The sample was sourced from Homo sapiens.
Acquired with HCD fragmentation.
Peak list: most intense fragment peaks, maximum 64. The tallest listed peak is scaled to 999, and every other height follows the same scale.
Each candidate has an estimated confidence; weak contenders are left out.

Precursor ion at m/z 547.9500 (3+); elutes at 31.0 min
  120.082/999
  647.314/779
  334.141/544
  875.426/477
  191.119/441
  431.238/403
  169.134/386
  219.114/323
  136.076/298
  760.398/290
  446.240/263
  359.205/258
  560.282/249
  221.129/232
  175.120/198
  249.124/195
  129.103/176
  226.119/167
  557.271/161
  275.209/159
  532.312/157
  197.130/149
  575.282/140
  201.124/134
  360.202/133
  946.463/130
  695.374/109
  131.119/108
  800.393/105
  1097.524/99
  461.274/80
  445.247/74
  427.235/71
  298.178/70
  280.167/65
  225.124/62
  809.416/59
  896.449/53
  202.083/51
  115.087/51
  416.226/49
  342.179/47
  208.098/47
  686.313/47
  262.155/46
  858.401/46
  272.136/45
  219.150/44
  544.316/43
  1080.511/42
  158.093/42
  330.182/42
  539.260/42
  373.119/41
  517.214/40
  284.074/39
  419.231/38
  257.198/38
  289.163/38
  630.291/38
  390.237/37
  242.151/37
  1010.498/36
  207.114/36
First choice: [Acetyl]-YKSKFADLSEAANR (very high, 99%)
Calculated monoisotopic mass: 1640.8158 Da | Mass error: +7.5 ppm | Backbone bonds with an ion: 9 of 13 | Order not shown by the fragments: Y1-F5
Ion assignments: imm. F (120.08) | imm. Y (136.08) | y1-NH3+ (158.09) | y1+ (175.12) | int(FA-CO) (191.12) | int(LS) (201.12) | int(FA) (219.11) | y2-NH3+ (272.14) | y2+ (289.16) | int(FAD) (334.14) | y3+ (360.20) | y4+ (431.24) | y5+ (560.28) | y6-NH3+ (630.29) | y6+ (647.31) | y7+ (760.40) | y8-NH3+ (858.40) | y8+ (875.43) | y9+ (946.46)